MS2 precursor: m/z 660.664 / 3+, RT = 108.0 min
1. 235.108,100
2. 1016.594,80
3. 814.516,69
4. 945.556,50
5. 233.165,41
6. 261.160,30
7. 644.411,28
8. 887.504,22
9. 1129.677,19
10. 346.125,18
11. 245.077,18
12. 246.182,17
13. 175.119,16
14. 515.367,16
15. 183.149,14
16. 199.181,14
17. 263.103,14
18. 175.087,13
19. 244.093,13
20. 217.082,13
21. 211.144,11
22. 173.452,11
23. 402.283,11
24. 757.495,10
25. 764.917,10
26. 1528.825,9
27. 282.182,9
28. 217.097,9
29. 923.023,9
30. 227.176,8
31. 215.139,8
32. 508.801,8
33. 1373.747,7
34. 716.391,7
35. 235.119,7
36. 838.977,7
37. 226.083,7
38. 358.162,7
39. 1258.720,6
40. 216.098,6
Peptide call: DFNETDEIAMGIEIVKR
Posterior probability: 99%
Molecular formula: C85H138N22O30S
Theoretical neutral mass: 1978.9670 Da
Explained intensity: 67%
Bond coverage: 12 of 16
Interpreted peaks: 175.119 (y1), 402.283 (y3), 515.367 (y4), 644.411 (y5), 757.495 (y6), 814.516 (y7), 945.556 (y8), 1016.594 (y9), 508.801 (y9^2), 1129.677 (y10), 1258.720 (y11), 1373.747 (y12), 263.103 (b2), 235.108 (a2), 216.098 (NE-CO internal), 217.082 (TD internal), 226.083 (NE-H2O internal), 244.093 (NE internal), 245.077 (DE internal), 346.125 (ETD internal), 358.162 (DEI internal)

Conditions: The sample material stems from Fusobacterium nucleatum subsp. nucleatum ATCC 23726. The sample: strain: ATCC 23726; material: cells; genome: NZ_CP028109.1. Protein cleavage by trypsin. The peptide ions were fragmented by HCD; the mass spectrometer was Orbitrap Fusion.